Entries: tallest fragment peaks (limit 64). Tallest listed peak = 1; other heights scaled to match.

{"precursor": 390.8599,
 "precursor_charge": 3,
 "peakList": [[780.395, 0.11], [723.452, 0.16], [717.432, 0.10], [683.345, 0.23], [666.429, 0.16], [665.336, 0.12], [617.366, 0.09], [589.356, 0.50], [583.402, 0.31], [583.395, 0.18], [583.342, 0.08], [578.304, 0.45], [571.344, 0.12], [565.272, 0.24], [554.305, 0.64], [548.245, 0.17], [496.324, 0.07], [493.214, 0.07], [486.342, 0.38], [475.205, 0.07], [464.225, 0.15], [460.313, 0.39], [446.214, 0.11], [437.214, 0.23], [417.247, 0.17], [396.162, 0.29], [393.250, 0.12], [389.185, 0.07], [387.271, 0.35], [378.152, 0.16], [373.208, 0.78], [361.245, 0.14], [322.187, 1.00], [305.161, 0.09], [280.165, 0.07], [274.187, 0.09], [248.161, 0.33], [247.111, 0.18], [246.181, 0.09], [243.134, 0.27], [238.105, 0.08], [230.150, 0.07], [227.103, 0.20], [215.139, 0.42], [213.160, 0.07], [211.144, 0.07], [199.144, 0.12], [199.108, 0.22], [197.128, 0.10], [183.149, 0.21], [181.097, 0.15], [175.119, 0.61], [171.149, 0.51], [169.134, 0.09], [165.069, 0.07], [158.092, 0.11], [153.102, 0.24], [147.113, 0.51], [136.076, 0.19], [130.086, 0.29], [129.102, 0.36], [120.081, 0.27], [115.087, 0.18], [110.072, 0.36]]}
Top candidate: GGHSGPLQDFR, 99%
Modified residues: none
Theoretical neutral mass: 1169.5578 Da
Error: +0.1 ppm
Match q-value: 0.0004
Observed mass: 1169.558 Da
Order not fixed by the main ion series: G1-G5
What each peak is:
* 110.072 = imm. H
* 120.081 = imm. F
* 158.092 = y1-NH3
* 175.119 = y1
* 238.105 = b6-H2O++
* 247.111 = b6++
* 305.161 = y2-NH3
* 322.187 = y2
* 378.152 = b5-H2O
* 396.162 = b5
* 437.214 = y3
* 475.205 = b6-H2O
* 493.214 = b6
* 548.245 = y4-NH3
* 565.272 = y4

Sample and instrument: Species listed for the study: Spodoptera frugiperda and Trichoplusia ni. The sample: strain: Sf21; material: cells; extract: tryptic peptides, high pH reversed-phase prefractionated; method: MaxQuant Andromeda peak list, HCD FTMS. The enzyme used for digestion was trypsin. Processing: isotope clusters collapsed and converted to charge 1; other peaks left as measured.